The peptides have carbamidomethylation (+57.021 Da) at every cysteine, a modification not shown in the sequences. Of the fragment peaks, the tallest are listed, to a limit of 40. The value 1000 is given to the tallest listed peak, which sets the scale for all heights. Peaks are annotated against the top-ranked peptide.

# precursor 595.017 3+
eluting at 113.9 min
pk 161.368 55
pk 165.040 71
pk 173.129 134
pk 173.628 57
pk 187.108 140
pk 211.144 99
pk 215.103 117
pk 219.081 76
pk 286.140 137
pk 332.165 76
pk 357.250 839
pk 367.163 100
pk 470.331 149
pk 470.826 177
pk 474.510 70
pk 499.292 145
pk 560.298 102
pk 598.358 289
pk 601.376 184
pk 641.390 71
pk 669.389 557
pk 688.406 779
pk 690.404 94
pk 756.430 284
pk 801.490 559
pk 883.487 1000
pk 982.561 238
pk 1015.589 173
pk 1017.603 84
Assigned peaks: 883.487 b9; 357.250 y3; 688.406 y6; 801.490 y7; 669.389 b7; 598.358 b6; 982.561 b10; 601.376 y5; 1015.589 y9; 470.331 y4; 499.292 b5; 187.108 internal-VD-CO; 286.140 internal-AVD; 215.103 internal-VD; 211.144 internal-LP; 219.081 internal-SM; 332.165 internal-LSM
Rank 1: KLEGAVAVDVLSMLPLK (confidence 99%)
Share of listed intensity explained: 81% | Backbone bonds with an ion: 10 of 16 | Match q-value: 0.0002 | Species: Ramazzottius varieornatus | Neutral mass: 1782.029 Da | Residues the ladder does not order: K1-A5, P15-K17

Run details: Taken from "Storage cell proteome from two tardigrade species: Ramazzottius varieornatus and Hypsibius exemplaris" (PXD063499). Species listed for the study: Ramazzottius varieornatus and Hypsibius exemplaris. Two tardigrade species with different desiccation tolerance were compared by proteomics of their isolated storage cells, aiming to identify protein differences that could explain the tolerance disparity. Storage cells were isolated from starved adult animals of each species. Sample conditions: material: storage cells; treatment: starved 48 h. Protein digestion was performed with trypsin. Instrument and fragmentation method: Orbitrap Exploris 480, HCD.